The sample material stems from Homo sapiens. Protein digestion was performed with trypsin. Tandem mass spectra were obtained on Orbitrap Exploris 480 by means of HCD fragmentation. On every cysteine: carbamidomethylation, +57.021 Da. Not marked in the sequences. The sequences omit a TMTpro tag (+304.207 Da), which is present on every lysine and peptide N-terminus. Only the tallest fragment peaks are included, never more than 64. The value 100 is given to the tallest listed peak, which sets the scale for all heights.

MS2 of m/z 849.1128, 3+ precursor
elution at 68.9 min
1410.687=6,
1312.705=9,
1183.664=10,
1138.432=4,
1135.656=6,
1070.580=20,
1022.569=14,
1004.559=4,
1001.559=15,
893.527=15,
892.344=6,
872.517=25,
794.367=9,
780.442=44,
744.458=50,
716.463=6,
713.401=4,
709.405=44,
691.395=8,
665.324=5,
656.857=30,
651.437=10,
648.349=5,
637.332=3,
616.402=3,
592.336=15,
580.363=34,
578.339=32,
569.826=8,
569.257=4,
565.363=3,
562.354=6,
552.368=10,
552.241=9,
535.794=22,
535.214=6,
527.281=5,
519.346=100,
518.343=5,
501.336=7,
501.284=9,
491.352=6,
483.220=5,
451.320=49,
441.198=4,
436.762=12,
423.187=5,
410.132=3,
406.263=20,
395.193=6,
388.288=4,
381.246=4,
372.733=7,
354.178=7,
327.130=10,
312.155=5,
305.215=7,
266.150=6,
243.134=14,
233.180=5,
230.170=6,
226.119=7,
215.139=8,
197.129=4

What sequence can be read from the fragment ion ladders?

Taking the precursor at m/z 849.1128 with its charge of 3+, we get a neutral mass of 2544.317 Da.

The y ions, taken from the C-terminus, build up from water plus a proton (19.018):
y1 451.320: +432.302 = K(+304.21)
y2 580.363: +129.043 = E
y3 709.405: +129.042 = E
y4 780.442: +71.037 = A
y5 893.527: +113.085 = L/I
y6 1022.569: +129.042 = E
y7 1135.656: +113.087 = L/I
Remaining mass between the last y ion and MH+: 1409.67 = an unread stretch

Stepping through the b ions from the N-terminus, beginning from a proton (1.007):
b1 406.263: +405.256 = T with the terminal +304.21
b2 519.346: +113.083 = L/I
b3 616.402: +97.056 = P
b4 744.458: +128.056 = Q
b5 872.517: +128.059 = Q
b6 1001.559: +129.042 = E
b? 1410.687: +409.128 = an unread stretch

Combined: TLPQQE[409.128]LELAEEK. These steps give only the mass of each gap. Read L as L or I.

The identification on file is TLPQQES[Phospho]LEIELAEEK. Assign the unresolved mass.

409.128 Da is S[Phospho]LE, whose residues add up to 409.125.
The peptide's calculated mass is 2544.322 Da.

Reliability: very high
Peak annotations: 519.346 is b2; 744.458 is b4; 451.320 is y1; 709.405 is y3; 780.442 is y4; 580.363 is y2; 872.517 is b5; 406.263 is b1; 1070.580 is b7-H3PO4; 893.527 is y5; 1001.559 is b6; 1022.569 is y6; 243.134 is int LE; 1183.664 is b8-H3PO4; 1312.705 is b9-H3PO4; 215.139 is int LE-CO; 691.395 is y3-H2O; 501.336 is b2-H2O; 226.119 is int PQ; 354.178 is int PQQ; 305.215 is tag ion; 1410.687 is b9; 716.463 is a4; 1135.656 is y7; 562.354 is y2-H2O; 491.352 is a2; 483.220 is int PQQE; 1004.559 is y6-H2O; 410.132 is int ES[Phospho]L; 616.402 is b3